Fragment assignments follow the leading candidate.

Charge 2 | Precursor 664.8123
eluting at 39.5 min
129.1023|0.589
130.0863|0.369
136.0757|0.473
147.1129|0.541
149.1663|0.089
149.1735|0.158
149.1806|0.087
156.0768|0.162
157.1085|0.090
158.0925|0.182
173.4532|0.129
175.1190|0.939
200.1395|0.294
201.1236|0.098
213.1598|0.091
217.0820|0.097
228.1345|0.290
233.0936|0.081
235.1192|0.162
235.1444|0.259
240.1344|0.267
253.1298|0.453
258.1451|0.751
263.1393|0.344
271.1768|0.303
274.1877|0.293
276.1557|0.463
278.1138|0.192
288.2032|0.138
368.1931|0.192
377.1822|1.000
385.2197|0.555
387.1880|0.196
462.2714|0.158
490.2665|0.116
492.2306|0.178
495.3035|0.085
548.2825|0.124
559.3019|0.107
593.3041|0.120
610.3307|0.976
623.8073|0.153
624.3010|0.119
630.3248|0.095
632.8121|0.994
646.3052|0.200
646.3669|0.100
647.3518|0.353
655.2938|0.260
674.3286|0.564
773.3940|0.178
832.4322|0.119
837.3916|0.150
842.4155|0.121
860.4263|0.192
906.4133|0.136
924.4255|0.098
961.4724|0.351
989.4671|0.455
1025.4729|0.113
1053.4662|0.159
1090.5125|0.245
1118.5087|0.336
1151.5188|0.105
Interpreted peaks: y1-H2O+ = 129.1023, y1-NH3+ = 130.0863, Imm-Y = 136.0757, y1+ = 147.1129, y2-H2O+ = 258.1451, y2+ = 276.1557, y3-H2O+ = 387.1880, y4+ = 492.2306, b5-CH4SO+ = 495.3035, b5+ = 559.3019, b6-CH4SO+ = 610.3307, precursor-CH4SO++ = 632.8121, y5+ = 655.2938, b6+ = 674.3286, b7-CH4SO+ = 773.3940, b7+ = 837.3916, b8-CH4SO+ = 860.4263, b8-H2O+ = 906.4133, b8+ = 924.4255, b9-CH4SO+ = 989.4671, y9+ = 1025.4729, b9+ = 1053.4662, b10-CH4SO+ = 1118.5087
Best hit: RM[Oxidation]AALDYSEEK (prob. 0.99)
Elemental formula: C55H89N15O21S; Calculated monoisotopic mass: 1327.6078 Da; Precursor error: +1.7 ppm; Backbone bonds with an ion: 7 of 10; Order taken from the database: R1-M2, A3-L5

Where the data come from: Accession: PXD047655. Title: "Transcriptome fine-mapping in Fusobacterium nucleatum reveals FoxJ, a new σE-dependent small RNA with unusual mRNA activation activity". The sample material stems from Fusobacterium nucleatum subsp. nucleatum ATCC 23726. Cleaved with trypsin. Instrument: Orbitrap Fusion, HCD.